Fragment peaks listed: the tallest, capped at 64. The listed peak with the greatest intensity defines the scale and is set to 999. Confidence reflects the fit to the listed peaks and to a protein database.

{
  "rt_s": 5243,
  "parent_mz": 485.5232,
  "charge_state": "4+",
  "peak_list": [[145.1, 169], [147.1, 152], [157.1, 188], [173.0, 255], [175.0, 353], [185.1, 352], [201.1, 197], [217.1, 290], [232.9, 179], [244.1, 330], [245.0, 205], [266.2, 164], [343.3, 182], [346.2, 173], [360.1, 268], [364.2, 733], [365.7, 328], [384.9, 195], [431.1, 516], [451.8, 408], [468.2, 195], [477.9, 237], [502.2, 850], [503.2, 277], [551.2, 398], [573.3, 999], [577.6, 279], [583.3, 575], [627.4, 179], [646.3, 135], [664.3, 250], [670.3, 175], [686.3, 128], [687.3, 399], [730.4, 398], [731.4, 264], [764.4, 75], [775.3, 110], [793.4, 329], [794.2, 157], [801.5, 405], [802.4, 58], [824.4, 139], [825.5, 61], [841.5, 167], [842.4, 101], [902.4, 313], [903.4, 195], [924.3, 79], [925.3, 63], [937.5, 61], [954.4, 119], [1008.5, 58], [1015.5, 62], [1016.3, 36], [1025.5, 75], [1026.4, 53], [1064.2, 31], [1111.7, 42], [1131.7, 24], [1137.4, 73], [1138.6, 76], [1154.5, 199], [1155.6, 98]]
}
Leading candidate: RAELEAK(carb)LAEVLAAANAR
How sure: 90%
Not ruled out: nothing close
Modifications: carbamylation on K7 | Formula: C82H143N27O27 | Calculated monoisotopic mass: 1938.0647 Da | Precursor error: -0.5 ppm | Cleavages seen: 10 of 17 | Residues the ladder does not order: R1-A6, K7-L8, N16-A17
Identified fragments:
- 175.0: y1
- 360.1: y3
- 431.1: y4
- 502.2: y5
- 573.3: y6
- 686.3: y7
- 670.3: b6
- 954.4: b8
- 477.9: b8^2+
- 1025.5: b9
- 1154.5: b10
- 577.6: b10^2+
- 627.4: b11^2+
- 824.4: b7-17
- 937.5: b8-17
- 1008.5: b9-17
- 1137.4: b10-17
- 503.2: y5 iso1
- 825.5: b7-17 iso1
- 1026.4: b9 iso1
- 1155.6: b10 iso1

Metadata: Protease for the digest: trypsin. Which instrument and fragmentation? Orbitrap Fusion and HCD. Low-resolution MS/MS; allow 0.5 m/z on fragment masses.